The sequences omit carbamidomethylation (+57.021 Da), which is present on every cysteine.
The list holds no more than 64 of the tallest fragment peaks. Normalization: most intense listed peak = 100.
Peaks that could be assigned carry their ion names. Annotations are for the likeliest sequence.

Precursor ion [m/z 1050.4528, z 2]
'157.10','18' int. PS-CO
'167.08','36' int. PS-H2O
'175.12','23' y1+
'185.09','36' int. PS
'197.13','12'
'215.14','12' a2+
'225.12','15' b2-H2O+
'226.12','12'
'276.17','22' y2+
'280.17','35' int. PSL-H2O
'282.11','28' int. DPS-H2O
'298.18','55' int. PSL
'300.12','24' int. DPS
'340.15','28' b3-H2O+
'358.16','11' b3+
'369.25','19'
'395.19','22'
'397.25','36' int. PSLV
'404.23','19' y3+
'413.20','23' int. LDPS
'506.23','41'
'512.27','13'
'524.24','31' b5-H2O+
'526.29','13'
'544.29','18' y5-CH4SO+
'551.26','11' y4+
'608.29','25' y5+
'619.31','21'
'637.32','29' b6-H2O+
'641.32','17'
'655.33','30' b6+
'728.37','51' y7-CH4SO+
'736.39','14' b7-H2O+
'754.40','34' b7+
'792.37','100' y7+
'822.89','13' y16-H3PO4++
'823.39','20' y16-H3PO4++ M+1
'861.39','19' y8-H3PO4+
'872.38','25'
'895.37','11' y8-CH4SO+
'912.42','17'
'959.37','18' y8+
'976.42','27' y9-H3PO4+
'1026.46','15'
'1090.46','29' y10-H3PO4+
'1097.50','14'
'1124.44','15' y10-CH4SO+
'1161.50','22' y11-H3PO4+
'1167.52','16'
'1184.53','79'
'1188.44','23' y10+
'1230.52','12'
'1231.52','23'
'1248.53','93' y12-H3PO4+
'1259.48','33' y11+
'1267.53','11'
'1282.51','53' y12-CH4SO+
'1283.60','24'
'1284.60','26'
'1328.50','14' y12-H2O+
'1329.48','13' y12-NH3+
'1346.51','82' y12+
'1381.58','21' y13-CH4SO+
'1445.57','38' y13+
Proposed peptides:
1. ELDPSLVSANDS[Phospho]PSGM[Oxidation]QTR (0.99)
Elemental formula: C81H135N24O37PS
Calculated mass: 2098.8878 Da
Precursor mass error: +1.5 ppm
Intensity explained: 75%
Observed mass: 2098.891 Da
Order not shown by the fragments: E1-D3, P4-L6, N10-D11, P13-S14

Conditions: The study's record names Saccharomyces cerevisiae and Homo sapiens. Conditions of this sample: extract: phosphopeptides (Fe(III)-IMAC enrichment). MS used: Orbitrap Fusion Lumos.